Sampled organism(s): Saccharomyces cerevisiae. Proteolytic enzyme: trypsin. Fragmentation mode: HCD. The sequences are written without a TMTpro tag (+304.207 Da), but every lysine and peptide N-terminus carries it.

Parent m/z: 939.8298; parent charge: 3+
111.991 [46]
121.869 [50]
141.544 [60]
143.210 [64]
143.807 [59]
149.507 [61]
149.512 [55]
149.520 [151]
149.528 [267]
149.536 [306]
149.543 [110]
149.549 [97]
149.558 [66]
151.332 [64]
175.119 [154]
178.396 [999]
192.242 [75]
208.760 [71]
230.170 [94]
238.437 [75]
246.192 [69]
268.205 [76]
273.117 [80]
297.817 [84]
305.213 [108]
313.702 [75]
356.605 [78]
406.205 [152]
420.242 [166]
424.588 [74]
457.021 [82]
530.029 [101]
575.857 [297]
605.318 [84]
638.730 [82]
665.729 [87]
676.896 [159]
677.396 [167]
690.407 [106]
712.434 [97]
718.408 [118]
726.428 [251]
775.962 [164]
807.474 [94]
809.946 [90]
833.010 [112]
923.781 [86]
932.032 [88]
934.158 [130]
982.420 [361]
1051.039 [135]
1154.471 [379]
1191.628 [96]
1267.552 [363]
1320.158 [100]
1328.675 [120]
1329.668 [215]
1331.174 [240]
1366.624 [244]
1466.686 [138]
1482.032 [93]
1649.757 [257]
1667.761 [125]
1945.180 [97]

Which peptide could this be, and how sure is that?
DQGIKW(ox)VVIGDENFGEGSSR
Certainty: 0.90

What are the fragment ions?
- y1, 175.119
- tag ion, 305.213
- y4, 406.205
- b1, 420.242
- b5²⁺, 575.857
- b3, 605.318
- b6²⁺, 676.896
- b6²⁺+i, 677.396
- a4, 690.407
- b4, 718.408
- b7²⁺, 726.428
- b8²⁺, 775.962
- precursor-NH3³⁺, 934.158
- y9, 982.420
- y11, 1154.471
- y12, 1267.552
- y13, 1366.624
- y15-H2O, 1649.757
- y15, 1667.761

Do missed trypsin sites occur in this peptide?
Missed cleavage count: 1; located after K5.

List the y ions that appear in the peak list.
y1, y4, y9, y11, y12, y13 and y15.

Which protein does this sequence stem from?
Aconitate hydratase, mitochondrial (ACO1, P19414), residues 649 to 668.